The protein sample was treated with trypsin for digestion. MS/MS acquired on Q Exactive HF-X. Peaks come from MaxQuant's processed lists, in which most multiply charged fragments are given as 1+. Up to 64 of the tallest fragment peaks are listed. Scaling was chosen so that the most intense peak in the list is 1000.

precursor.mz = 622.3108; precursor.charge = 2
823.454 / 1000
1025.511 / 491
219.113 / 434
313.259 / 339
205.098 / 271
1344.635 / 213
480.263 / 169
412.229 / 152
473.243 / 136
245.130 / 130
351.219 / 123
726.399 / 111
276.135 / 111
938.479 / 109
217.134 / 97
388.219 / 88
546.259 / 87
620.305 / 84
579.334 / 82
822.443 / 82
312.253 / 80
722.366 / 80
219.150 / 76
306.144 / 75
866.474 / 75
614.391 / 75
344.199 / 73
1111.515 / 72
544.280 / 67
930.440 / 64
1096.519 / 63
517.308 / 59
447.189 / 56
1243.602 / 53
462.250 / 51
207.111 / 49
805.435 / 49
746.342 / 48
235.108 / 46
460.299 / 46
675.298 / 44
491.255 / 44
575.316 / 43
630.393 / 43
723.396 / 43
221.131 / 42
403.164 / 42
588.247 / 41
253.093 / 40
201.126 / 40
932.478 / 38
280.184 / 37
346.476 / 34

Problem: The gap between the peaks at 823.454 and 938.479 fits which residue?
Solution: Gap 115.025: aspartate (D), residue mass 115.027.

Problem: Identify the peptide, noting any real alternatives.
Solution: AFSDPFVEAEK[Label:2H(4)]
Posterior probability: 0.99
Could also be: none found

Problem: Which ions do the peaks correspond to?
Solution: PF-CO internal at 217.134; b2 at 219.113; FS internal at 235.108; PF internal at 245.130; y2 at 280.184; b3 at 306.144; PFV internal at 344.199; y3 at 351.219; b4-H2O at 403.164; y7++ at 412.229; FSDP internal at 447.189; y4-H2O at 462.250; PFVE internal at 473.243; y4 at 480.263; PFVEA internal at 544.280; y5 at 579.334; y6 at 726.399; y7-H2O at 805.435; y7 at 823.454; y8 at 938.479; y9 at 1025.511

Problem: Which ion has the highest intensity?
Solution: The peak at m/z 823.454 is y7: the last 7 residues (PFVEAEK), charge 1+.